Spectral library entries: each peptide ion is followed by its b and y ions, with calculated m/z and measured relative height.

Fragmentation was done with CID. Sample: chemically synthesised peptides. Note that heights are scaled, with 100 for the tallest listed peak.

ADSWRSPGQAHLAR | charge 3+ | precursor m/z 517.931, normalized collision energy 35
175.119 5 y(1)+
187.071 20 b(2)+
246.156 7 y(2)+
248.653 12 y(4)++
274.103 3 b(3)+
284.172 8 y(5)++
348.201 2 y(6)++
352.162 7 b(6)++
359.240 22 y(3)+
376.712 2 y(7)++
400.688 3 b(7)++
425.238 10 y(8)++
429.199 8 b(8)++
460.183 10 b(4)+
468.754 7 y(9)++
493.228 8 b(9)++
496.299 37 y(4)+
528.747 3 b(10)++
546.805 100 y(10)++
567.336 22 y(5)+
597.276 13 b(11)++
616.284 27 b(5)+
639.844 35 y(11)++
653.818 7 b(12)++
683.360 87 y(12)++
689.337 3 b(13)++
695.395 3 y(6)+
703.316 7 b(6)+
740.874 28 y(13)++
752.416 3 y(7)+
849.469 2 y(8)+
857.390 5 b(8)+
985.449 5 b(9)+
1056.486 7 b(10)+

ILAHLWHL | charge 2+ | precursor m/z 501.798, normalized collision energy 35
227.175 21 b(2)+
269.161 11 y(2)+
284.666 3 y(4)++
298.213 4 b(3)+
353.195 21 y(5)++
388.714 75 y(6)++
435.271 12 b(4)+
436.250 96 b(7)++
445.256 100 y(7)++
455.240 18 y(3)+
548.355 12 b(5)+
568.324 20 y(4)+
705.383 24 y(5)+
734.435 11 b(6)+
776.420 61 y(6)+
871.494 8 b(7)+
889.504 6 y(7)+

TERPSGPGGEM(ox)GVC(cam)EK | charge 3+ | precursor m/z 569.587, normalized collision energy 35
231.098 7 b(2)+
242.629 1 b(4)++
276.155 6 y(2)+
363.182 11 b(7)++
370.159 27 y(6)++
387.199 35 b(3)+
391.693 10 b(8)++
420.204 20 b(9)++
434.681 7 y(7)++
436.186 54 y(3)+
463.191 20 y(8)++
484.251 1 b(4)+
484.725 57 b(10)++
491.702 1 y(9)++
535.254 12 y(4)+
540.228 38 y(10)++
558.243 84 b(11)++
586.754 14 b(12)++
592.276 77 y(5)+
612.255 2 y(12)++
628.305 42 b(6)+
636.288 59 b(13)++
660.782 57 y(13)++
716.303 17 b(14)++
739.311 100 y(6)+
780.825 27 b(15)++
782.379 32 b(8)+
803.353 7 y(15)++
839.401 14 b(9)+
868.354 10 y(7)+
925.375 11 y(8)+
968.443 17 b(10)+
982.397 14 y(9)+

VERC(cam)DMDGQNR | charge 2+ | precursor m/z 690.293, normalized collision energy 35
289.162 1 y(2)+
385.219 3 b(3)+
417.220 1 y(3)+
474.242 91 y(4)+
546.216 2 b(9)++
576.238 23 y(9)++
589.269 5 y(5)+
640.759 3 y(10)++
660.277 47 b(5)+
720.309 37 y(6)+
791.317 4 b(6)+
835.336 5 y(7)+
906.344 100 b(7)+
963.366 3 b(8)+
995.367 7 y(8)+
1091.424 5 b(9)+
1205.467 4 b(10)+

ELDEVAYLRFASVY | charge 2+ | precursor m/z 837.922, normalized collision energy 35
281.150 8 y(2)+
358.161 4 b(3)+
368.182 16 y(3)+
439.219 3 y(4)+
487.203 4 b(4)+
545.282 3 b(9)++
586.272 26 b(5)+
594.824 2 y(10)++
618.817 6 b(10)++
654.335 19 b(11)++
657.309 19 b(6)+
659.346 1 y(11)++
697.851 26 b(12)++
716.859 2 y(12)++
742.388 56 y(6)+
747.385 93 b(13)++
773.401 2 y(13)++
820.372 24 b(7)+
855.472 40 y(7)+
933.456 32 b(8)+
1018.536 41 y(8)+
1089.557 99 b(9)+
1188.641 9 y(10)+
1236.626 14 b(10)+
1307.663 100 b(11)+
1317.684 2 y(11)+
1394.695 30 b(12)+
1432.711 3 y(12)+
1493.763 4 b(13)+

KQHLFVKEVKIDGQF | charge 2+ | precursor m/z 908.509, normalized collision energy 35
257.161 1 b(2)+
294.145 2 y(2)+
351.166 3 y(3)+
394.220 3 b(3)+
466.193 5 y(4)+
468.245 3 y(8)++
505.793 1 b(8)++
507.304 13 b(4)+
532.293 4 y(9)++
555.327 2 b(9)++
579.277 5 y(5)+
619.374 9 b(10)++
654.372 22 b(5)+
655.361 8 y(11)++
675.916 25 b(11)++
707.372 35 y(6)+
711.903 3 y(12)++
733.430 97 b(12)++
753.441 49 b(6)+
761.941 28 b(13)++
780.433 41 y(13)++
806.441 45 y(7)+
825.970 100 b(14)++
844.462 57 y(14)++
881.536 31 b(7)+
935.483 23 y(8)+
1010.578 47 b(8)+
1063.578 45 y(9)+
1109.647 42 b(9)+
1162.647 18 y(10)+
1237.742 18 b(10)+
1309.715 34 y(11)+
1350.826 15 b(11)+
1422.799 19 y(12)+
1465.853 15 b(12)+
1522.874 8 b(13)+
1559.858 11 y(13)+

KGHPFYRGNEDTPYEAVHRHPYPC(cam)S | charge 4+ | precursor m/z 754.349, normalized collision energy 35
266.081 2 y(2)+
323.183 5 b(3)+
363.133 31 y(3)+
380.658 2 y(6)++
443.738 1 b(7)++
526.197 2 y(4)+
527.238 6 y(8)++
529.270 1 b(9)++
554.927 1 b(14)+++
576.772 3 y(9)++
593.791 2 b(10)++
597.941 2 b(15)+++
612.291 8 y(10)++
621.620 2 b(16)+++
623.249 10 y(5)+
651.305 13 b(11)++
653.288 1 y(16)+++
676.812 5 y(11)++
691.302 5 y(17)+++
700.329 3 b(18)+++
701.829 18 b(12)++
710.310 2 y(18)+++
730.367 3 b(6)+
762.343 1 y(19)+++
798.049 34 b(20)+++
806.870 2 y(13)++
830.400 9 b(21)+++
831.887 6 b(14)++
857.394 12 y(14)++
865.721 4 y(21)+++
884.755 100 b(22)+++
886.468 3 b(7)+
896.408 14 b(15)++
898.071 81 y(22)+++
914.907 3 y(15)++
916.409 7 y(7)+
917.105 6 b(23)+++
931.926 11 b(16)++
943.758 11 y(23)+++
962.765 20 y(24)+++
979.429 5 y(16)++
981.461 11 b(17)++
1036.450 4 y(17)++
1053.468 7 y(8)+
1064.961 2 y(18)++
1128.041 5 b(19)++
1152.537 2 y(9)+
1196.570 3 b(20)++
1301.602 2 b(11)+

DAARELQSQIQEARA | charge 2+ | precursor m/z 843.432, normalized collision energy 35
317.193 10 y(3)+
414.210 2 b(4)+
446.236 2 y(4)+
543.252 3 b(5)+
574.294 4 y(5)+
656.336 3 b(6)+
685.339 1 b(12)++
687.378 5 y(6)+
714.881 3 y(12)++
750.400 13 y(13)++
784.395 10 b(7)+
785.918 100 y(14)++
798.908 17 b(14)++
815.437 6 y(7)+
871.427 1 b(8)+
902.469 10 y(8)+
999.485 6 b(9)+
1030.528 7 y(9)+
1112.569 7 b(10)+
1143.612 7 y(10)+
1240.628 5 b(11)+
1272.654 8 y(11)+
1369.671 16 b(12)+
1440.708 1 b(13)+

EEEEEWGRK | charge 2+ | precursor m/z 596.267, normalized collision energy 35
259.092 25 b(2)+
360.235 50 y(3)+
388.135 12 b(3)+
402.704 12 y(6)++
467.225 62 y(7)++
523.215 25 b(8)++
531.746 50 y(8)++
546.315 100 y(4)+
675.357 62 y(5)+
804.400 50 y(6)+
933.442 25 y(7)+
1045.422 25 b(8)+

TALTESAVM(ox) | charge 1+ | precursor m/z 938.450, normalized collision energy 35
387.224 3 b(4)+
423.191 12 y(4)+
516.266 4 b(5)+
552.233 6 y(5)+
603.298 7 b(6)+
653.281 13 y(6)+
674.336 36 b(7)+
766.365 16 y(7)+
773.404 100 b(8)+

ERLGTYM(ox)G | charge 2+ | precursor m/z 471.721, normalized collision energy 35
223.075 31 y(2)+
286.151 15 b(2)+
386.138 19 y(3)+
399.235 6 b(3)+
407.200 2 y(7)++
434.205 100 b(7)++
456.257 8 b(4)+
487.186 4 y(4)+
544.207 6 y(5)+
557.304 12 b(5)+
657.291 29 y(6)+
720.367 27 b(6)+

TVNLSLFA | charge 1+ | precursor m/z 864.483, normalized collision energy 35
315.166 4 b(3)+
428.250 13 b(4)+
515.282 10 b(5)+
550.324 3 y(5)+
628.366 70 b(6)+
664.366 14 y(6)+
775.435 100 b(7)+

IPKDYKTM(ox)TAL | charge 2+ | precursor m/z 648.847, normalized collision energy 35
211.144 2 b(2)+
339.239 4 b(3)+
451.222 1 y(4)+
454.266 8 b(4)+
497.257 2 b(8)++
543.779 54 y(9)++
547.781 8 b(9)++
552.270 3 y(5)+
583.300 60 b(10)++
592.305 100 y(10)++
617.329 89 b(5)+
680.365 3 y(6)+
745.424 6 b(6)+
843.428 11 y(7)+
846.472 2 b(7)+
958.455 16 y(8)+
993.507 3 b(8)+
1086.550 12 y(9)+
1183.603 2 y(10)+